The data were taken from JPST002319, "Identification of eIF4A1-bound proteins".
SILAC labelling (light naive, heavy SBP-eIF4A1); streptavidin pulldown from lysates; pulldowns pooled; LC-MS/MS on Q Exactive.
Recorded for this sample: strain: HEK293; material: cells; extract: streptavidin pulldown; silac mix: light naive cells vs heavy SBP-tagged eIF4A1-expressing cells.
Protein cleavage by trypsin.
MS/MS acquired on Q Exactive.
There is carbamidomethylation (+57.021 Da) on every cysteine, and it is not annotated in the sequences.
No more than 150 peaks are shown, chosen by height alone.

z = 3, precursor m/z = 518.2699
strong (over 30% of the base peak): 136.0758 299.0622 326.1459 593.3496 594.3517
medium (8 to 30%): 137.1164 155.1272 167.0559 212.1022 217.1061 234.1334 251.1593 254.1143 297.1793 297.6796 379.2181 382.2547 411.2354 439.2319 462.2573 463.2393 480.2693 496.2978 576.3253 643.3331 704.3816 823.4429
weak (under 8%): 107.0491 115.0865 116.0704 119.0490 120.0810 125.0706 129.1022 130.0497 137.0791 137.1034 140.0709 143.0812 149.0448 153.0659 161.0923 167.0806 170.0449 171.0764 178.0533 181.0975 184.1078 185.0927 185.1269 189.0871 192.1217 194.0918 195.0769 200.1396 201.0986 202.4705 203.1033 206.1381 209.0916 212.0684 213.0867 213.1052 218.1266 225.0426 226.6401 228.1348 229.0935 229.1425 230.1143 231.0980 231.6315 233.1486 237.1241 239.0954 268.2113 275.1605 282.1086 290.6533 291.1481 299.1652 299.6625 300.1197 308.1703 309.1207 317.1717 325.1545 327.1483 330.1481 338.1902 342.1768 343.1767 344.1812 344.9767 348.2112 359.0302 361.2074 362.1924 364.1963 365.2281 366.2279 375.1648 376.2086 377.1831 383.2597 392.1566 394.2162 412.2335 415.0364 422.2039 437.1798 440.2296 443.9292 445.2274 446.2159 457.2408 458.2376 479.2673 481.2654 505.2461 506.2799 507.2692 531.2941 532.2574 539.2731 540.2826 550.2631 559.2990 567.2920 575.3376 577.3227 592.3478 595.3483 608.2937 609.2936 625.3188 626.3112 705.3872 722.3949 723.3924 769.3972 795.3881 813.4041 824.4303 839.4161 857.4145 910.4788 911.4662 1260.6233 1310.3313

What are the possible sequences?
1) NK(+8.01)QTYSTEPNNLK(+8.01), near certain, 99%

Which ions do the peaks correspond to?
m/z 136.0758: imm(Y)
m/z 137.0791: imm(Y) isotope
m/z 137.1164: y1-H2O
m/z 155.1272: y1
m/z 161.0923: internal ST-CO
m/z 171.0764: internal ST-H2O
m/z 184.1078: internal PN-CO
m/z 189.0871: internal ST
m/z 200.1396: internal NL-CO
m/z 201.0986: internal NN-CO
m/z 203.1033: internal TE-CO
m/z 212.1022: internal PN
m/z 213.0867: internal TE-H2O
m/z 213.1052: internal PN isotope
m/z 228.1348: internal NL
m/z 229.0935: internal NN
m/z 230.1143: internal QT
m/z 231.0980: internal TE
m/z 231.6315: b4-H2O 2+
m/z 233.1486: b2-H2O
m/z 234.1334: b2-NH3
m/z 251.1593: b2
m/z 268.2113: y2
m/z 297.1793: y5 2+
m/z 297.6796: y5 2+ isotope
m/z 326.1459: internal PNN
m/z 327.1483: internal PNN isotope
m/z 342.1768: internal NNL
m/z 361.2074: b3-H2O
m/z 362.1924: b3-NH3
m/z 365.2281: y3-NH3
m/z 379.2181: b3
m/z 382.2547: y3
m/z 383.2597: y3 isotope
m/z 439.2319: internal PNNL
m/z 462.2573: b4-H2O
m/z 463.2393: b4-NH3
m/z 479.2673: y4-NH3
m/z 480.2693: b4
m/z 496.2978: y4
m/z 576.3253: y5-NH3
m/z 593.3496: y5
m/z 594.3517: y5 isotope
m/z 625.3188: b5-H2O
m/z 643.3331: b5
m/z 704.3816: y6-H2O
m/z 705.3872: y6-H2O isotope
m/z 722.3949: y6
m/z 723.3924: y6 isotope
m/z 813.4041: b7-H2O
m/z 823.4429: y7
m/z 910.4788: y8